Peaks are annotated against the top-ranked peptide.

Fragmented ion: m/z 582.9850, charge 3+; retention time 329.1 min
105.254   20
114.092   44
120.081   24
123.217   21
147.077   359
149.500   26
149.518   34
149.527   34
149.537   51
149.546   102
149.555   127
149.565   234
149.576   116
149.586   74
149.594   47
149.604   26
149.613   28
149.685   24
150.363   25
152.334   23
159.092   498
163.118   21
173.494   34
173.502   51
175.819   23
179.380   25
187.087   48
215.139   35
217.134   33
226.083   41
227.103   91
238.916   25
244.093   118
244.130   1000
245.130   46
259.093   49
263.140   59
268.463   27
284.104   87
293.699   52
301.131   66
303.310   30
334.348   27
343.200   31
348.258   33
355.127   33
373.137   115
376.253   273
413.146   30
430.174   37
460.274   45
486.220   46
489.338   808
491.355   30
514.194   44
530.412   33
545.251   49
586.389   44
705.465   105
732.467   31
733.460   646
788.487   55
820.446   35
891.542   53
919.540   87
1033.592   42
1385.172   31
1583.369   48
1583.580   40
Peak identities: 147.077 = y1, 244.130 = y2, 343.200 = y3, 376.253 = b1, 489.338 = b2, 586.389 = b3, 733.460 = b4, 919.540 = b5, 1033.592 = b6, 227.103 = y2-NH3, 348.258 = a1, 705.465 = a4, 891.542 = a5, 217.134 = int(PF-CO), 226.083 = int(NE-H2O), 244.093 = int(NE), 245.130 = int(PF), 259.093 = int(EE), 301.131 = int(WN), 355.127 = int(NEE-H2O), 373.137 = int(NEE), 430.174 = int(WNE), 486.220 = int(NEEI), 545.251 = int(PFWN), 120.081 = immonium F, 159.092 = immonium W
Best match: (+304.21)-ALPFWNEEIVPQ
How sure: 0.99
Mods: a TMTpro tag on the N-terminus
Mass error: +1.1 ppm
Protein match: Phosphoglycerate mutase 1 (Pgam1, Q9DBJ1)
Protein's organism: Mus musculus
Observed mass: 1745.933 Da

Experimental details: Biological source: Mus musculus. The study tests whether the microbial metabolite imidazole propionate (ImP) drives atherosclerosis through the imidazoline-1 receptor in myeloid cells. Mouse bone marrow-derived macrophages and embryonic fibroblasts were treated in vitro with or without ImP (10 µM), with or without the receptor antagonist AGN192403, for 3 h, then analysed by proteomics and phosphoproteomics. Proteolysis was carried out with trypsin. How were the spectra acquired? On Orbitrap Fusion, using HCD.